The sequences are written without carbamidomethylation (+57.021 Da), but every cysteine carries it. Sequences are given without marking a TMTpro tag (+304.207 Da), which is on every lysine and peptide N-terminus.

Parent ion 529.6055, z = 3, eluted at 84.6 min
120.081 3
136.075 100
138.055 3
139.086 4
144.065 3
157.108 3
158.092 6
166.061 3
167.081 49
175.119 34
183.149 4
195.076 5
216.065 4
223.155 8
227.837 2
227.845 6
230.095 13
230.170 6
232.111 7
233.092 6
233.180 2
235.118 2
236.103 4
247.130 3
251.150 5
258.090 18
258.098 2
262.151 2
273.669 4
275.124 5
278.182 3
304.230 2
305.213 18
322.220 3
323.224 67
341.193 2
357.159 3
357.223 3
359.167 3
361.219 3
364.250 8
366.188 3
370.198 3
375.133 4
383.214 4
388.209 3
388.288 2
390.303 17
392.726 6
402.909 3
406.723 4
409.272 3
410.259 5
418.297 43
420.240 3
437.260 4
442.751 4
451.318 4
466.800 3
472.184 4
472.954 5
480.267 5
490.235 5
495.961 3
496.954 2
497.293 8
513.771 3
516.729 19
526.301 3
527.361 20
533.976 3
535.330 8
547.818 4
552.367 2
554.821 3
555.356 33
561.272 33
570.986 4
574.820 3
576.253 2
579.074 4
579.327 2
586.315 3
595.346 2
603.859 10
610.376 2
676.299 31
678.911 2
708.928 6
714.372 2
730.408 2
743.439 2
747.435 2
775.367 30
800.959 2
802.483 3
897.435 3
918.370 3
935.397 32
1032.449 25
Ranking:
- LHPCVDANNSR (near certain, 99%)
Modifications: only the fixed ones | Formula: C59[13C]7H108N20[15N]2O21S | Protein's organism: Homo sapiens | Precursor neutral mass: 1585.795 Da | Order not shown by the fragments: none
What each peak is: y1-H2O = 157.11; y1-NH3 = 158.09; y1 = 175.12; y2 = 262.15; b2++ = 278.18; cleaved tag = 305.21; internal PCV = 357.16; y3-NH3 = 359.17; internal CVD = 375.13; a1 = 390.30; b4++ = 406.72; b1 = 418.30; internal PCVD = 472.18; y4 = 490.24; b6++ = 513.77; y9++ = 516.73; a2 = 527.36; b2 = 555.36; y5 = 561.27; y10-H2O++ = 576.25; y6 = 676.30; y7 = 775.37; y8-NH3 = 918.37; y8 = 935.40; y9 = 1032.45

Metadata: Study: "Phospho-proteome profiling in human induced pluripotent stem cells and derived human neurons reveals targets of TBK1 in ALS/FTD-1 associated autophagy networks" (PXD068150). Biological source: Homo sapiens. The sample: method: TMTpro 18-plex, Orbitrap HCD MS2. enzyme=trypsin. Fragmented by HCD.